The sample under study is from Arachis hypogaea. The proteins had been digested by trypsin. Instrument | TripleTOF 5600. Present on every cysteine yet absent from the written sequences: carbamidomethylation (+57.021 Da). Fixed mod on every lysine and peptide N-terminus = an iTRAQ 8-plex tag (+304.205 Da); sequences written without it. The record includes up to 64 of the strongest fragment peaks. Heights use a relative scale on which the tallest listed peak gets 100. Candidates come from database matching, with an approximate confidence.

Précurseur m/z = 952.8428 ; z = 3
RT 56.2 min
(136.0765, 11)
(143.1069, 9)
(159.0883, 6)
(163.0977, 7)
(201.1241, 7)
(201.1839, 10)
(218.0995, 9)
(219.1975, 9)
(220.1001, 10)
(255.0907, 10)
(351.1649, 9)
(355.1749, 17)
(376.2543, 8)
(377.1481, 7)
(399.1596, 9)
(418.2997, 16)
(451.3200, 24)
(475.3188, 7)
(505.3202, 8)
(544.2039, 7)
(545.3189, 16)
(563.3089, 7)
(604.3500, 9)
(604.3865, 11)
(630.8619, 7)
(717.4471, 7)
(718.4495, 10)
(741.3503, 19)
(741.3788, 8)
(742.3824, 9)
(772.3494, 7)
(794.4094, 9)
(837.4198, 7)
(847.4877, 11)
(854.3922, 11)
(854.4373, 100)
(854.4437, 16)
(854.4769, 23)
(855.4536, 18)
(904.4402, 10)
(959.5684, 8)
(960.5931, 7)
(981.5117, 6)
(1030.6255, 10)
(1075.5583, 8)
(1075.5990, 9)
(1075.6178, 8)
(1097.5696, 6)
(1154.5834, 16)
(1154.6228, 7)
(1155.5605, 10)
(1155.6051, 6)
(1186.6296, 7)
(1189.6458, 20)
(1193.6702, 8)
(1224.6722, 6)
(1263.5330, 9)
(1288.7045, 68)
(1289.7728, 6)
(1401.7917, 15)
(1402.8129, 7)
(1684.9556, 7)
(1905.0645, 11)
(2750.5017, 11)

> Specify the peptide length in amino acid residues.
Residue count: 24.

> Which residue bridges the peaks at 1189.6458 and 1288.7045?
Gap of 99.0587 observed, consistent with residue mass 99.0684 for valine (V).

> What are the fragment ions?
418.2997 is b1, 505.3202 is b2, 604.3865 is b3, 718.4495 is b4, 837.4198 is y7-NH3, 847.4877 is b5, 854.4373 is y7, 1075.5990 is b7, 1097.5696 is y10, 1154.5834 is y11, 1189.6458 is b8, 1288.7045 is b9, 1401.7917 is b10, 1684.9556 is b13-H2O

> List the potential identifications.
ISVNELDNVLSTLGSGVPPDELQR [firm]

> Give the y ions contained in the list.
y7, y10 and y11.

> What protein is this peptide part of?
EF-hand domain-containing protein (Ahy_A03g010740, A0A445DNC5), residues 44 to 67.